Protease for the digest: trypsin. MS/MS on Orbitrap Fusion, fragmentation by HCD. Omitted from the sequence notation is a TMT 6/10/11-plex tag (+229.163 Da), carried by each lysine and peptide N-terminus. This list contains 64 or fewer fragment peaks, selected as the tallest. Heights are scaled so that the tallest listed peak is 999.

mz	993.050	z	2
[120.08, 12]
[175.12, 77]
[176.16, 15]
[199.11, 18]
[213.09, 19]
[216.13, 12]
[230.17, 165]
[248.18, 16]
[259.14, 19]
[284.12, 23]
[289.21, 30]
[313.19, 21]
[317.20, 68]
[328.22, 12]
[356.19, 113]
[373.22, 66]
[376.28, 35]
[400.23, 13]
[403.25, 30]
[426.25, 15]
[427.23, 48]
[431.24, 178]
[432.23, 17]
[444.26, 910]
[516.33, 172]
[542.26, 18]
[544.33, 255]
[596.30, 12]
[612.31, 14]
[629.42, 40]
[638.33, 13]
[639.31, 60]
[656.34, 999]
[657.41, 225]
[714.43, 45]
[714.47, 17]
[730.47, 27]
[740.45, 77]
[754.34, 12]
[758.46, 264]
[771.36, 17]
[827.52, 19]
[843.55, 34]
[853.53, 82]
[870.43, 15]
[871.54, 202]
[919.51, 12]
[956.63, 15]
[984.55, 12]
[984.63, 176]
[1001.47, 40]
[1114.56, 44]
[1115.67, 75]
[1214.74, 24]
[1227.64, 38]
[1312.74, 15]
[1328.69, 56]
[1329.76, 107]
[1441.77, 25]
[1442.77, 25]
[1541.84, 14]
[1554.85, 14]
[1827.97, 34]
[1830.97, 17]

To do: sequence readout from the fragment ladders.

Precursor m/z = 993.050, charge = 2+, neutral mass = 1984.085 Da.

The y ladder begins at 19.018 (water plus a proton) and is read from the C-terminus:
y1 175.12: +156.10 = R
y3 373.22: +198.10 = a gap that fits P + T (order open)
y4 444.26: +71.04 = A
y6 656.34: +212.08 = a gap that fits D + P (order open)
y7 771.36: +115.02 = D
y8 870.43: +99.07 = V
y9 1001.47: +131.04 = M
y10 1114.56: +113.09 = L/I
y11 1227.64: +113.08 = L/I
y12 1328.69: +101.05 = T
y13 1441.77: +113.08 = L/I
y14 1554.85: +113.08 = L/I
From: last y ion; to: whole peptide (MH+); difference: 430.24 = a gap that fits N + S, after taking off the terminal +229.16 (order open)

The b ions, taken from the N-terminus, build up from a proton (1.007):
b1 317.20: +316.19 = S with the terminal +229.16
b2 431.24: +114.04 = N
b3 544.33: +113.09 = L/I
b4 657.41: +113.08 = L/I
b5 758.46: +101.05 = T
b6 871.54: +113.08 = L/I
b7 984.63: +113.09 = L/I
b8 1115.67: +131.04 = M
b9 1214.74: +99.07 = V
b10 1329.76: +115.02 = D
b12 1541.84: +212.08 = a gap that fits D + P (order open)

The steps fix SNLLTLLMVD[212.08 Da]A[198.10 Da]R, where a mass stands for residues that they leave open. Each L may be isoleucine.

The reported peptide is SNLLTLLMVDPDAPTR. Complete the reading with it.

212.08 = PD (calculated 212.080)
198.10 = PT (calculated 198.100)
Calculated mass 1984.087 Da; observed 1984.085 Da.

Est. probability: 0.99
Ions assigned:
mz,ion
175.12,y1
199.11,int(PT)
213.09,int(DP)
230.17,cleaved tag
259.14,y2-NH3
284.12,int(PDA)
289.21,a1
317.20,b1
328.22,int(LLT)
356.19,y3-NH3
373.22,y3
403.25,a2
426.25,y4-H2O
427.23,y4-NH3
431.24,b2
444.26,y4
516.33,a3
542.26,y5-NH3
544.33,b3
629.42,a4
638.33,y6-H2O
639.31,y6-NH3
656.34,y6
657.41,b4
730.47,a5
740.45,b5-H2O
754.34,y7-NH3
758.46,b5
771.36,y7
843.55,a6
853.53,b6-H2O
870.43,y8
871.54,b6
956.63,a7
984.63,b7
1001.47,y9
1114.56,y10
1115.67,b8
1214.74,b9
1227.64,y11
1312.74,b10-NH3
1328.69,y12
1329.76,b10
1441.77,y13
1442.77,y13 M+1
1541.84,b12
1554.85,y14